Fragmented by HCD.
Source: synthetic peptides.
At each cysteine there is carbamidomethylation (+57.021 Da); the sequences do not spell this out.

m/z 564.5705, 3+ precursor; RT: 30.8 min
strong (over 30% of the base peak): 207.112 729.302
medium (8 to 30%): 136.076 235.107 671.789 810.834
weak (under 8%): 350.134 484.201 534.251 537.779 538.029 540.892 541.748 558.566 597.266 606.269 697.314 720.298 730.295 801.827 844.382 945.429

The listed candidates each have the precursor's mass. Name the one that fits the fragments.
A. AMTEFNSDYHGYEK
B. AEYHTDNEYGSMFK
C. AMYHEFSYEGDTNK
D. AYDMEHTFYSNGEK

Answer D: AYDMEHTFYSNGEK. b and y ions matched to peaks: 1 for A, 1 for B, 2 for C and 11 for D.

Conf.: confident
Interpreted peaks: y5 at 534.251, y6 at 697.314, y7 at 844.382, y8 at 945.429, y9²⁺ at 541.748, y10²⁺ at 606.269, y11²⁺ at 671.789, y12²⁺ at 729.302, y13²⁺ at 810.834, y13³⁺ at 540.892, b2 at 235.107, b3 at 350.134, y10-H2O²⁺ at 597.266, y12-H2O²⁺ at 720.298, y13-H2O²⁺ at 801.827, a2 at 207.112, precursor-H2O³⁺ at 558.566, Imm-Y at 136.076